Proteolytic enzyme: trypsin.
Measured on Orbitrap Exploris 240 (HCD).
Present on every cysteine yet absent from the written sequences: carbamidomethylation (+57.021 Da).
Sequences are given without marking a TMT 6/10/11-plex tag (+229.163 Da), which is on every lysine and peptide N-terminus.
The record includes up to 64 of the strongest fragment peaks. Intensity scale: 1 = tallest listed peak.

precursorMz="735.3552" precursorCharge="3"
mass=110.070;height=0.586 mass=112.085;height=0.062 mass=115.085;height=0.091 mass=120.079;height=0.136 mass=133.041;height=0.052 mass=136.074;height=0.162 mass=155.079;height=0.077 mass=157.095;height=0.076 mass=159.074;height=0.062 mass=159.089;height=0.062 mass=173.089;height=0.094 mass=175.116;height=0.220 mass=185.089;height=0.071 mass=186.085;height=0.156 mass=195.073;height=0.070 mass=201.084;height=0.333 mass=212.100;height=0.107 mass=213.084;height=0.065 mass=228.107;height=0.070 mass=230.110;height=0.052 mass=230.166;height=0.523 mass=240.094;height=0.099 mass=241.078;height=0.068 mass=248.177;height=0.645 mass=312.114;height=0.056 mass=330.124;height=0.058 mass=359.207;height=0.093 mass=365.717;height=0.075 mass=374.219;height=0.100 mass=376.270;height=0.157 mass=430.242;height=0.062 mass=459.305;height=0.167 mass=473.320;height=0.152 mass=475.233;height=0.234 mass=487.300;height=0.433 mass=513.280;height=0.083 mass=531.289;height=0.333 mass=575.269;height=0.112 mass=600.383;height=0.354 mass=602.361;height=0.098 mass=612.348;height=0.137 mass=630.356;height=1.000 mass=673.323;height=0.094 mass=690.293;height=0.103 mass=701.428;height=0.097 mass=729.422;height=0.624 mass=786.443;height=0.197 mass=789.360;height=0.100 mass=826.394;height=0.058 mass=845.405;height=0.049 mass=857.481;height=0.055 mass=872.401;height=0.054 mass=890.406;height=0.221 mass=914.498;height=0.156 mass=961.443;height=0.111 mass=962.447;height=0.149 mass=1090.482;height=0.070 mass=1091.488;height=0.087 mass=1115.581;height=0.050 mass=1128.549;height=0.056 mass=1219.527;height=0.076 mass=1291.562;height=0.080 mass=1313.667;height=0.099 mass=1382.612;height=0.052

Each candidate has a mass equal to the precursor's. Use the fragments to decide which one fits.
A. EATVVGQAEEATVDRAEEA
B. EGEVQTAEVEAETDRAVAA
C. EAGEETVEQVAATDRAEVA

Best fit: A
b and y ions with a match: 14 for A, 2 for B and 2 for C.

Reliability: 0.99
Labelled peaks: 112.085 imm R-NH3, 201.084 y2-H2O, 230.166 tag ion, 330.124 y3-H2O, 359.207 b1, 430.242 b2, 513.280 b3-H2O, 531.289 b3, 575.269 y5, 602.361 a4, 612.348 b4-H2O, 630.356 b4, 690.293 y6, 701.428 a5, 729.422 b5, 786.443 b6, 789.360 y7, 872.401 y8-H2O, 890.406 y8, 914.498 b7, 961.443 y9, 1090.482 y10, 1091.488 y10 isotope, 1219.527 y11